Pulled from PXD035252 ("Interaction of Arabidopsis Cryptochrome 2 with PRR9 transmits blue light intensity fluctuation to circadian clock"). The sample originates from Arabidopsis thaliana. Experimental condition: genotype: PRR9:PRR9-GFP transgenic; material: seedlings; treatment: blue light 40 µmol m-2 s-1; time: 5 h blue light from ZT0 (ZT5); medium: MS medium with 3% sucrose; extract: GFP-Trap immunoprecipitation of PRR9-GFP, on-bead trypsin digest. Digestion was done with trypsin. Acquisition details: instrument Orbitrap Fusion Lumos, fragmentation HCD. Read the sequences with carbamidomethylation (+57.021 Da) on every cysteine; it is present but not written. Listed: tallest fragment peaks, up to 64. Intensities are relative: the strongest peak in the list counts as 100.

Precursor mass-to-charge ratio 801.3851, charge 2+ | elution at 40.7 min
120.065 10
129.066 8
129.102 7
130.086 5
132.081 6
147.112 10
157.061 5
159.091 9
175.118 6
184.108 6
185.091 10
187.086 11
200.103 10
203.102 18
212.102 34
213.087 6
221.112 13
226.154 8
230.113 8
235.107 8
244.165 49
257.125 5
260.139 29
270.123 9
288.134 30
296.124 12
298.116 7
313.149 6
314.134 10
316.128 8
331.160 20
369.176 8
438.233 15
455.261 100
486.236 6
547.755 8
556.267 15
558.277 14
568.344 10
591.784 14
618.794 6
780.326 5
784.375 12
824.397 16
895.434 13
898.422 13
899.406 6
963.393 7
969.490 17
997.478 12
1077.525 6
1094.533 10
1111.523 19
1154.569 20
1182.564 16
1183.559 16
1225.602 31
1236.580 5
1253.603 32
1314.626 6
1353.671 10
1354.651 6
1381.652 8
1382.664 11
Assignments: y1 at 120.065, imm W at 159.091, y2-H2O at 203.102, y2 at 221.112, int NAA at 257.125, a2 at 260.139, b2-H2O at 270.123, b2 at 288.134, y3-H2O at 331.160, b10-NH3++ at 547.755, b10++ at 556.267, b5 at 558.277, b11++ at 591.784, b12-NH3++ at 618.794, b7 at 784.375, b8 at 898.422, a9 at 969.490, b9 at 997.478, b10 at 1111.523, a11 at 1154.569, b11 at 1182.564, y11-NH3 at 1183.559, a12 at 1225.602, b12-NH3 at 1236.580, b12 at 1253.603, y13 at 1314.626, a13 at 1353.671, b13 at 1381.652, b13 iso1 at 1382.664
Candidate peptides:
* TWGGRPENVNAAQTT [0.99]
PTMs: none
Chemical formula: C67H104N22O24
Calculated monoisotopic mass: 1600.7594 Da
Precursor mass error: -2.3 ppm
Intensity explained: 49%
Bonds covered: 10 of 14
Protein: Fructose-bisphosphate aldolase 2, chloroplastic (FBA2, Q944G9)
Taxon: Arabidopsis thaliana
Observed mass: 1600.756 Da
Peptide ends: one end was not made by the enzyme